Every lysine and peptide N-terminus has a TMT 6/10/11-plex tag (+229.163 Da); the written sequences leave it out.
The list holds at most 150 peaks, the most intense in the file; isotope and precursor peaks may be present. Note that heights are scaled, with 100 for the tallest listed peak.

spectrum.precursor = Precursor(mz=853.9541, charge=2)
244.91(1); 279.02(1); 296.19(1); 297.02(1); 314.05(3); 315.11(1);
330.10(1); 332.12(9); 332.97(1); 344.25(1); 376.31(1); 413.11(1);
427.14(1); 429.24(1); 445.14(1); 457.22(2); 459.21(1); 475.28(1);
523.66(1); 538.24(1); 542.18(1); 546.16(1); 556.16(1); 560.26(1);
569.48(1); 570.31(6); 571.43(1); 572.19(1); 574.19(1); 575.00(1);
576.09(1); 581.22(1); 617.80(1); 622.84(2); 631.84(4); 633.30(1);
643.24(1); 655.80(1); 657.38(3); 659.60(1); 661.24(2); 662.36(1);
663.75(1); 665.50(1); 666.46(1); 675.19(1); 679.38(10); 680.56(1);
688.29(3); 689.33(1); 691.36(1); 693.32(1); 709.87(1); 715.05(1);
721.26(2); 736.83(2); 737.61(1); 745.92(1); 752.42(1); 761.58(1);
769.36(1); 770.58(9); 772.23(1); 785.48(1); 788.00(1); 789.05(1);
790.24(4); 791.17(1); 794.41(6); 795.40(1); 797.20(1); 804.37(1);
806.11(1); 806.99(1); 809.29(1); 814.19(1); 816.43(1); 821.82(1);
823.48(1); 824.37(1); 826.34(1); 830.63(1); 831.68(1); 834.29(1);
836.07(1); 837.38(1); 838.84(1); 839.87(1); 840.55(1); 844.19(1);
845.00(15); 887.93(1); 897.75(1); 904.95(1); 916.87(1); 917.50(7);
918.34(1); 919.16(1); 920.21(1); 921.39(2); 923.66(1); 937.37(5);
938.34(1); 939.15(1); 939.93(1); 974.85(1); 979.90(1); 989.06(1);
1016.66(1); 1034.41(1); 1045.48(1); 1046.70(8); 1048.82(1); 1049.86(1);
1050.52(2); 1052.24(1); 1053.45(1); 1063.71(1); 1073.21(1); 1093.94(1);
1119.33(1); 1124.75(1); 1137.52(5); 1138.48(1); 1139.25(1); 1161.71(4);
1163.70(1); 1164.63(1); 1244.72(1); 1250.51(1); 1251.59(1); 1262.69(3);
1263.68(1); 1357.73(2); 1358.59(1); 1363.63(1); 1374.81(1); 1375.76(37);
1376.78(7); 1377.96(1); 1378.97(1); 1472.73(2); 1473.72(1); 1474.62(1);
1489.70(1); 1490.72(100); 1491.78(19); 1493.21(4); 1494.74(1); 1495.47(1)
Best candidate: NLLSLFEDTLDPT - 99%
Elemental formula: C74[13C]4H124N15[15N]O26
Calculated monoisotopic mass: 1705.8977 Da
Share of listed intensity explained: 76%
Neutral mass: 1705.894 Da
Fragment matches: 314.05 -> y3-H2O; 332.12 -> y3; 570.31 -> b3; 571.43 -> b3 13C; 657.38 -> b4; 661.24 -> y6; 662.36 -> y6 13C; 770.58 -> b5; 790.24 -> y7; 791.17 -> y7 13C; 845.00 -> parent-H2O^2+; 917.50 -> b6; 918.34 -> b6 13C; 937.37 -> y8; 938.34 -> y8 13C; 1046.70 -> b7; 1137.52 -> y10; 1138.48 -> y10 13C; 1161.71 -> b8; 1262.69 -> b9; 1263.68 -> b9 13C; 1375.76 -> b10; 1376.78 -> b10 13C; 1490.72 -> b11; 1491.78 -> b11 13C

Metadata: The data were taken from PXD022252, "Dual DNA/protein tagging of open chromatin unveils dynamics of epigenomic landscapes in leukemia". Sample origin: Homo sapiens. Digestion: trypsin. Peptides were fragmented with CID and the spectra were recorded on LTQ Orbitrap. Fragment masses are of low resolution, good to about 0.5 m/z.